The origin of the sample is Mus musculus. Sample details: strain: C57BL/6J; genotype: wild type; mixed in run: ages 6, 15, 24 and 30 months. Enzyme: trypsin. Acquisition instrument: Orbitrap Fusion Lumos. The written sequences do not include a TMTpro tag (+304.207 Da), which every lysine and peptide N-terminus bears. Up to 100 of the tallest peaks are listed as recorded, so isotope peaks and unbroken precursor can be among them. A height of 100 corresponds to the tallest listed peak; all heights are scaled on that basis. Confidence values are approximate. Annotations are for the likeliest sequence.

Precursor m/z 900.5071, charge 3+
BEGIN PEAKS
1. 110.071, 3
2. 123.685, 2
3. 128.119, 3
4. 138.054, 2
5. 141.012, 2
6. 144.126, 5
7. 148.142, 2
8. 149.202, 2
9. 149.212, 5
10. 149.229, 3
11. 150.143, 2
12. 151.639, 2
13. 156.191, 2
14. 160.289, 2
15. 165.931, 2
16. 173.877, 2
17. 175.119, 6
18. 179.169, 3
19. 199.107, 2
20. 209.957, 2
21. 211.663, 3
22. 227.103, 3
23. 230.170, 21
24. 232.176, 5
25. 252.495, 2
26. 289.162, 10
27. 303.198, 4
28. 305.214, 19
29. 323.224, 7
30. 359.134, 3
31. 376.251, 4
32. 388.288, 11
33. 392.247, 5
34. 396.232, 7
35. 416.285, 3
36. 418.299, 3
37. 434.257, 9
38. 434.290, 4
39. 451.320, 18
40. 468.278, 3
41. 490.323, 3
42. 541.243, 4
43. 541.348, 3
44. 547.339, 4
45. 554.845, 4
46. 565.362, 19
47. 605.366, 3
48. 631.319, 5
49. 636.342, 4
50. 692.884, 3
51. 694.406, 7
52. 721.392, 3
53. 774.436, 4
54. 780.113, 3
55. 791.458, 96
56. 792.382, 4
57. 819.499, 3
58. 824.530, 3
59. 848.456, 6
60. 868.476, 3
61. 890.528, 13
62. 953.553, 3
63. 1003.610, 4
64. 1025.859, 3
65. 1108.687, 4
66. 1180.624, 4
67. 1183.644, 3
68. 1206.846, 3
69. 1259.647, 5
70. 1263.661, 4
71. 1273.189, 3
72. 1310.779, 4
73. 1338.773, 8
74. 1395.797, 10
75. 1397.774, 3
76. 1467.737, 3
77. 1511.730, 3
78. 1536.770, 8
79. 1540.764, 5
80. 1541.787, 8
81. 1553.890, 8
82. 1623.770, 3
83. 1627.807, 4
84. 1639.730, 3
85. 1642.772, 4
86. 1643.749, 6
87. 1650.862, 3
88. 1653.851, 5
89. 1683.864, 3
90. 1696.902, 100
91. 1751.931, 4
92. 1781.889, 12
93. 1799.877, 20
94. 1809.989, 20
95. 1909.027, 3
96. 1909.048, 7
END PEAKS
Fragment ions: 199.107 -> int. PE-CO, 227.103 -> int. PE, 305.214 -> whole tag, 359.134 -> int. GWD, 396.232 -> y4^2, 434.257 -> b1, 434.290 -> y1-NH3, 451.320 -> y1, 490.323 -> b3^2, 547.339 -> b2, 554.845 -> b4^2, 565.362 -> y2, 605.366 -> b5^2, 694.406 -> y3, 774.436 -> y4-NH3, 791.458 -> y4, 890.528 -> y5, 1003.610 -> y6, 1108.687 -> b4, 1310.779 -> a6, 1338.773 -> b6, 1395.797 -> b7, 1696.902 -> b9, 1809.989 -> b10, 1909.048 -> b11
Interpretation: ELKETEGWDIVPENK (99%)
Theoretical neutral mass: 2698.4999 Da | Mass error: -0.2 ppm | Matched intensity: 55% | Bond coverage: 13 of 14 | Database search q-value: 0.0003 | Residues whose order the peaks leave open: W8-D9